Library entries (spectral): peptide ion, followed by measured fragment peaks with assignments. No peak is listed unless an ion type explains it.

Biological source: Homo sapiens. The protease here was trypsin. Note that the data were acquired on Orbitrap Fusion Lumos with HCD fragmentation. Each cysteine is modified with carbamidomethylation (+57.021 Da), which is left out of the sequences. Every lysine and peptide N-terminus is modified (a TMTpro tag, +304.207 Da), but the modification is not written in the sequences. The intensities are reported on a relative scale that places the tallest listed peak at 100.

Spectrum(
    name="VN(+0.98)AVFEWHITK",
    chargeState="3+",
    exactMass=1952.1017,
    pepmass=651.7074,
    ms2=[(110.071, 57, "imm. H"), (120.081, 16, "imm. F"), (159.092, 50, "imm. W"), (223.155, 14, "HI-28 internal"), (251.150, 8, "HI internal"), (277.118, 8, "FE internal"), (296.150, 6, "WH-28 internal"), (305.214, 6, "cleaved tag"), (324.146, 10, "WH internal"), (376.288, 6, "a1"), (401.759, 18, "y4(2+)"), (404.283, 21, "b1"), (451.320, 28, "y1"), (494.799, 5, "y5(2+)"), (519.310, 32, "b2"), (552.368, 100, "y2"), (590.347, 21, "b3"), (644.836, 18, "b8(2+)"), (665.452, 63, "y3"), (689.415, 38, "b4"), (701.378, 4, "b9(2+)"), (802.510, 23, "y4"), (836.483, 22, "b5"), (937.531, 6, "a6"), (965.525, 76, "b6"), (988.589, 6, "y5"), (1123.609, 15, "a7"), (1151.604, 41, "b7"), (1264.696, 4, "y7")]
)
ID confidence: very high

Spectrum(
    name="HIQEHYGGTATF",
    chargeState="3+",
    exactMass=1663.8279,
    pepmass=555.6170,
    ms2=[(110.072, 27, "imm. H"), (120.081, 100, "imm. F"), (136.076, 10, "imm. Y"), (166.086, 63, "y1"), (249.124, 8, "y2-18"), (267.134, 30, "y2"), (301.130, 5, "HY internal"), (320.161, 5, "y3-18"), (342.212, 9, "b3(2+)"), (406.734, 18, "b4(2+)"), (414.279, 8, "a1"), (442.274, 37, "b1"), (475.263, 72, "b5(2+)"), (585.306, 21, "b7(2+)"), (613.817, 28, "b8(2+)"), (655.335, 59, "b9-18(2+)"), (664.341, 13, "b9(2+)"), (683.417, 22, "b3"), (690.854, 9, "b10-18(2+)"), (691.355, 10, "b10-18(2+) isotope"), (699.859, 5, "b10(2+)"), (700.360, 6, "b10(2+) isotope"), (741.378, 6, "b11-18(2+)"), (741.879, 6, "b11-18(2+) isotope"), (784.465, 7, "a4"), (812.460, 48, "b4"), (949.518, 11, "b5")]
)
ID confidence: very high

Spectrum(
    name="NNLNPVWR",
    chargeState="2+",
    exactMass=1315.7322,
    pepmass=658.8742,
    ms2=[(175.119, 66, "y1"), (305.214, 33, "cleaved tag"), (344.171, 39, "y2-17"), (533.300, 50, "b2"), (540.291, 27, "y4-17"), (557.319, 38, "y4"), (646.383, 20, "b3"), (650.359, 25, "prec-17(2+)"), (654.334, 22, "y5-17"), (671.362, 21, "y5"), (760.427, 100, "b4"), (784.443, 20, "y6"), (956.548, 30, "b6")]
)
ID confidence: very high